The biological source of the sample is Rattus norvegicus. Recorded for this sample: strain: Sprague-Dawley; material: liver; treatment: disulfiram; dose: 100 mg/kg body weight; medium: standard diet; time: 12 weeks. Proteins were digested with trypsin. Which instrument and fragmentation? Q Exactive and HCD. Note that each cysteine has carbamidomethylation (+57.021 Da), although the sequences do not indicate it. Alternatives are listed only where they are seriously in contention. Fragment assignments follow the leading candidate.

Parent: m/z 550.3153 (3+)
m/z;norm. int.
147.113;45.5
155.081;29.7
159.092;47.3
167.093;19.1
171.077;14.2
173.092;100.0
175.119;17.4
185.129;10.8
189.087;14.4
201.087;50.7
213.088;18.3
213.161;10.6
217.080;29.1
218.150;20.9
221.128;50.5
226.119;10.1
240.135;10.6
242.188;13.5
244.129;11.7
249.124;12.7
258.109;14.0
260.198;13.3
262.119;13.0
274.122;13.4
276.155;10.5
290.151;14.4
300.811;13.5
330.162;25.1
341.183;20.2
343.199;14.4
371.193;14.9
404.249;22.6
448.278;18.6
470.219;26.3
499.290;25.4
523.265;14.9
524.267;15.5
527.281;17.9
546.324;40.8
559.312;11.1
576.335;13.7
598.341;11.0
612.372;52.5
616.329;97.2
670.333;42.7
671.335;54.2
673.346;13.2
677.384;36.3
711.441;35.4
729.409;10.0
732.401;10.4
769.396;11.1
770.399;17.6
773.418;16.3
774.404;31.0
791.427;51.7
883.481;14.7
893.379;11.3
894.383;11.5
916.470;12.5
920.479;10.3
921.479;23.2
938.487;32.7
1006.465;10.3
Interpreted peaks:
mz,ion
147.113,y1 +K
260.198,y2 +I
448.278,y4 +ST
576.335,y5 +Q
677.384,y6 +T
791.427,y7 +N
938.487,y8 +F
242.188,b2 +IK
499.290,b5 +AEG
612.372,b6 +I
711.441,b7 +V
559.312,y5-NH3
773.418,y7-H2O
774.404,y7-NH3
920.479,y8-H2O
921.479,y8-NH3
258.109,int(AEG)
371.193,int(AEGI)
Proposed peptide: IKAEGIVFNTQSTIK
Certainty: 99%
Molecular formula: C74H125N19O23
Calculated mass: 1647.9196 Da
Precursor mass error: +2.7 ppm
Share of listed intensity explained: 30%
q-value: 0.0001
Precursor neutral mass: 1647.924 Da